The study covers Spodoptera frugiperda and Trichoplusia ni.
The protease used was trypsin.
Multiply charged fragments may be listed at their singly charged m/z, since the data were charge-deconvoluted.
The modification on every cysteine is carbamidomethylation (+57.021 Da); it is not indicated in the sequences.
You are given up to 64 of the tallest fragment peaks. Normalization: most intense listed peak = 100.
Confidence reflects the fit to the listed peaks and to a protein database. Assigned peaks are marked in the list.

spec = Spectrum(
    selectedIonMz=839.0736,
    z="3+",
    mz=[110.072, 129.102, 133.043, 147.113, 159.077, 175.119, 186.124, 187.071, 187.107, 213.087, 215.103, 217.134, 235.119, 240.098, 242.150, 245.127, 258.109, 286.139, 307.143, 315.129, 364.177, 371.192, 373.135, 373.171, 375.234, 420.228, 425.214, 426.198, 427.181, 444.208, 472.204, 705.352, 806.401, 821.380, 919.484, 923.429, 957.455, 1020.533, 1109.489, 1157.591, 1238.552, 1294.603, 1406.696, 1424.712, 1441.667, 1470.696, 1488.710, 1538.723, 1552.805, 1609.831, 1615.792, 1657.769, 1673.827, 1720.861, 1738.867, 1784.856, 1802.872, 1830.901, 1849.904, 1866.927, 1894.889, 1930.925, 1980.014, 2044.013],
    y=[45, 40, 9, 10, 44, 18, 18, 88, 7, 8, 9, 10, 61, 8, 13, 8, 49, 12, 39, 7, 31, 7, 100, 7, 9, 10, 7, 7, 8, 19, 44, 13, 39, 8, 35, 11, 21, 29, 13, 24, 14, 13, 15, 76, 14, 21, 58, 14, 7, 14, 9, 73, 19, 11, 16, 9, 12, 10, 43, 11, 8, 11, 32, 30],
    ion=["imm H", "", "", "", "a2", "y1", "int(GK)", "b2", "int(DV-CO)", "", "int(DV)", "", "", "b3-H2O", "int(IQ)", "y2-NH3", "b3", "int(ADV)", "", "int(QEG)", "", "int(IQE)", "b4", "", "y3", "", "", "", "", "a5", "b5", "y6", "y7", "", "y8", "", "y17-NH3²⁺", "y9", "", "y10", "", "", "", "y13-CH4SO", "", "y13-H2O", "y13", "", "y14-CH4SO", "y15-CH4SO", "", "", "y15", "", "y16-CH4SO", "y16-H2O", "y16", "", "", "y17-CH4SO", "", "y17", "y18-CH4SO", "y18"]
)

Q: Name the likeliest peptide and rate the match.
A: DAADVIQEGKPSM[+15.9949]HTITSNELSR
Match confidence: very high

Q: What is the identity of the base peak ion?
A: The peak at m/z 373.135 is b4: the first 4 residues (DAAD), charge 1+.

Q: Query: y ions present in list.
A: y1, y3, y6, y7, y8, y9, y10, y13, y15, y16, y17 and y18.

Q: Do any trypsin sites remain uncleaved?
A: No.